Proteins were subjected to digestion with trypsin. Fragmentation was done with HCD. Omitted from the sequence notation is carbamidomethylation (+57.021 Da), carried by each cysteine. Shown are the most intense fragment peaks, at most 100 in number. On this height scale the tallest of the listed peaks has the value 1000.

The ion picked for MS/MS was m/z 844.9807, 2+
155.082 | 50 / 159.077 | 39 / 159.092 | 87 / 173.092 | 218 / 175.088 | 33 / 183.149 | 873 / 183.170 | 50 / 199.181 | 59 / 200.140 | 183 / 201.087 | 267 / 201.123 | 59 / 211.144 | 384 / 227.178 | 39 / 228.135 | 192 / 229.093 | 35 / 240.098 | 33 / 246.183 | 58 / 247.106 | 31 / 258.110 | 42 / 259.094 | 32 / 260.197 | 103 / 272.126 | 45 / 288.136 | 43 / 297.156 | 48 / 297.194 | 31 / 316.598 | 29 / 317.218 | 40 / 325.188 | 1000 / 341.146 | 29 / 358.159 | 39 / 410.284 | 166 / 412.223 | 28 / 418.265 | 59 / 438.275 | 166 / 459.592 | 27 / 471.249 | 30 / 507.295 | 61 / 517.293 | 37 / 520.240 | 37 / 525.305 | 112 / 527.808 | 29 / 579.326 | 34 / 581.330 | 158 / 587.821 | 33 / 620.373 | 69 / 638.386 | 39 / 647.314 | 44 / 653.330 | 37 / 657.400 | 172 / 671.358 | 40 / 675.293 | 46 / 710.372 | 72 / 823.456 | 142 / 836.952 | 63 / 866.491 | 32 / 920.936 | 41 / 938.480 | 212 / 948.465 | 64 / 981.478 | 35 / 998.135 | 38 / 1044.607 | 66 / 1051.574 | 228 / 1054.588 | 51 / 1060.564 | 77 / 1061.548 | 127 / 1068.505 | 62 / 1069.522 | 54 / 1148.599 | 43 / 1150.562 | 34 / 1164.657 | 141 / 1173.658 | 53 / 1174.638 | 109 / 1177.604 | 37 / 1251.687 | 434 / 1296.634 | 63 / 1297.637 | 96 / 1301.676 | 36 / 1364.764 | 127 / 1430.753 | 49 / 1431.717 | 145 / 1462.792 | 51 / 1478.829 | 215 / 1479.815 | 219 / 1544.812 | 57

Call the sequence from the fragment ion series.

For the precursor at m/z 844.9807 in charge state 2+, the neutral mass is 1687.947 Da.

From a start of water plus a proton (19.018), the y ions read from the C-terminal end:
y2 246.183: +227.165 = a gap, perhaps K + V
y3 317.218: +71.035 = A
y4 418.265: +101.047 = T
y5 581.330: +163.065 = Y
y6 710.372: +129.042 = E
y7 823.456: +113.084 = L/I
y8 938.480: +115.024 = D
y9 1051.574: +113.094 = L/I
y10 1164.657: +113.083 = L/I
y11 1251.687: +87.030 = S
y12 1364.764: +113.077 = L/I
Final y -> MH+: 324.19 = a gap (residues unknown)

b ions, from the N-terminus, starting at a proton (1.007):
b2 211.144: +210.137 = a gap, perhaps L/I + P
b3 325.188: +114.044 = N
b4 438.275: +113.087 = L/I
b5 525.305: +87.030 = S
b6 638.386: +113.081 = L/I
b8 866.491: +228.105 = a gap, perhaps D + L/I, or E + V, or M + P, or N + N

Partial sequence: <gap 210.137>NLSLLDLEYTA<gap 227.165>. Read L as L or I.

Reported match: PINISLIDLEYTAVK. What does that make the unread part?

- PI: calculated 210.137, observed 210.137
- VK: calculated 227.163, observed 227.165
Total: 1687.940 Da calculated, 1687.947 Da from the precursor.

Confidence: 99%
Peak identities:
246.183 y2 +VK
317.218 y3 +A
418.265 y4 +T
581.330 y5 +Y
710.372 y6 +E
823.456 y7 +L
938.480 y8 +D
1051.574 y9 +I
1164.657 y10 +L
1251.687 y11 +S
1364.764 y12 +I
1478.829 y13 +N
211.144 b2 +PI
325.188 b3 +N
438.275 b4 +I
525.305 b5 +S
638.386 b6 +L
866.491 b8 +ID
507.295 b5-H2O
620.373 b6-H2O
183.149 a2
297.194 a3
155.082 TA-H2O internal
173.092 TA internal
199.181 LI-CO internal
200.140 IN-CO internal
201.123 IS internal
227.178 LI internal
228.135 IN internal
358.159 DLE internal
471.249 IDLE internal